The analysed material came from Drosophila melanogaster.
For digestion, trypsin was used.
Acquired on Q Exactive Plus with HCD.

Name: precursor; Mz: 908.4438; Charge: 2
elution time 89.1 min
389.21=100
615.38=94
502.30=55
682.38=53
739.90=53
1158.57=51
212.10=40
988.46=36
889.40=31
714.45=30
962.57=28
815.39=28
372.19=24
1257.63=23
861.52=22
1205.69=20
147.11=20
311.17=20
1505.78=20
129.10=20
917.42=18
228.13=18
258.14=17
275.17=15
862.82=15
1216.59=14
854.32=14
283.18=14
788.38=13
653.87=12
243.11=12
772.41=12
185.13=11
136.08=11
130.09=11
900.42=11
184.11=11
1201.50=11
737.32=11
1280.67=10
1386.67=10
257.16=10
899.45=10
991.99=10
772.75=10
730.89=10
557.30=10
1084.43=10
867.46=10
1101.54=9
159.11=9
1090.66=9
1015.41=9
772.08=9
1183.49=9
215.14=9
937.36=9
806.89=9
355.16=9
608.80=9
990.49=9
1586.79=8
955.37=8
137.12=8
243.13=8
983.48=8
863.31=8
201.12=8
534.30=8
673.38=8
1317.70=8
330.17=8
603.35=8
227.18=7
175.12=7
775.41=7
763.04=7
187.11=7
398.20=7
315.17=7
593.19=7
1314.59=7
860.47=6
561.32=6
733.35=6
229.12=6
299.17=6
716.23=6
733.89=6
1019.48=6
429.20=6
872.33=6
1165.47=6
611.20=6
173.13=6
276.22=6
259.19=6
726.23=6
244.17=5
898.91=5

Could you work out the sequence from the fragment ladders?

Taking the precursor at m/z 908.4438 with its charge of 2+, we get a neutral mass of 1814.873 Da.

y fragments, read from the C-terminus, starting with one water and one proton (19.018):
y1 147.11: +128.09 = K
y2 275.17: +128.06 = Q
y3 389.21: +114.04 = N
y4 502.30: +113.09 = L/I
y5 615.38: +113.08 = L/I
y6 714.45: +99.07 = V
y7 861.52: +147.07 = F
y8 962.57: +101.05 = T
y9 1090.66: +128.09 = K
y10 1205.69: +115.03 = D
Intact peptide (MH+) less the final y ion: 610.19 = an unassigned stretch

b ions, from the N-terminus, starting at a proton (1.007):
b2 187.11: +186.10 = a gap that may be S + V (this step gives no order)
b ion 611.20: +424.09 = an unassigned stretch
b ion 726.23: +115.03 = D
b ion 854.32: +128.09 = K
b ion 955.37: +101.05 = T
b ion 1201.50: +246.13 = a gap that may be F + V (this step gives no order)
b ion 1314.59: +113.09 = L/I

Together the steps give [186.10][424.09]DKTFVLLNQK, with each open stretch written as its mass. L = Leu or Ile.

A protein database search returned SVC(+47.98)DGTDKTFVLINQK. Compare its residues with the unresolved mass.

186.10 Da is SV, whose residues add up to 186.100.
424.09 Da is C(+47.98)DGT, whose residues add up to 424.090.
Whole peptide: calculated 1814.872 Da, measured 1814.873.

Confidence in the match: probable
Interpreted peaks: {"y1-H2O": 129.10, "y1-NH3": 130.09, "y1": 147.11, "a2": 159.11, "b2": 187.11, "LI internal": 227.18, "IN internal": 228.13, "NQ internal": 243.11, "y2-H2O": 257.16, "y2-NH3": 258.14, "y2": 275.17, "y3-NH3": 372.19, "y3": 389.21, "y4": 502.30, "b6-H2O": 593.19, "y10 2+": 603.35, "b6": 611.20, "y5": 615.38, "y11 2+": 653.87, "y12-H2O 2+": 673.38, "y12 2+": 682.38, "y6": 714.45, "b7": 726.23, "y13-H2O 2+": 730.89, "y13 2+": 739.90, "y14 2+": 815.39, "b8": 854.32, "y7": 861.52, "b9-H2O": 937.36, "b9": 955.37, "y8": 962.57, "b10-H2O": 1084.43, "y9": 1090.66, "b11-H2O": 1183.49, "b11": 1201.50, "y10": 1205.69, "b12": 1314.59}